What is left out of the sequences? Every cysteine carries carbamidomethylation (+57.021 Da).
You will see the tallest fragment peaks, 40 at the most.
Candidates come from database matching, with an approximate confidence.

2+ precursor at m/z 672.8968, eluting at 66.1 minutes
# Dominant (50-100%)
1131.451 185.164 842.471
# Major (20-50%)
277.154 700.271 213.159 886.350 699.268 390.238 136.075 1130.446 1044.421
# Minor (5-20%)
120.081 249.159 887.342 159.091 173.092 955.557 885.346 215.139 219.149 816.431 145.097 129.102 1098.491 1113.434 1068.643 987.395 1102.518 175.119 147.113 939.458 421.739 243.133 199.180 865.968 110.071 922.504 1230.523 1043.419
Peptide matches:
* YLIIPLAGGKGDK (prob. 90%)
PTMs: none; Molecular formula: C63H105N15O17; Theoretical neutral mass: 1343.7813 Da; Explained intensity: 28%; Backbone bonds with an ion: 4 of 12; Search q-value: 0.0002; Order not shown by the fragments: Y1-L2, P5-D12
Peak identities:
147.113	y1
842.471	y9
421.739	y9 2+
955.557	y10
1068.643	y11
277.154	b2
390.238	b3
129.102	y1-H2O
249.159	a2
136.075	imm. Y

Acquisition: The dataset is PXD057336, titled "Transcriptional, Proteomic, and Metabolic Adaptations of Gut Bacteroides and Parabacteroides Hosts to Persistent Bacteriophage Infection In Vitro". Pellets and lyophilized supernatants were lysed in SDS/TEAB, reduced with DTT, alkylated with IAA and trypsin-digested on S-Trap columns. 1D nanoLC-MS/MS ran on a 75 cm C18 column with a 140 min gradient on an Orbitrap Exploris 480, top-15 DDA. Proteins were proteolysed with trypsin. Run on Orbitrap Exploris 480, fragmented with HCD.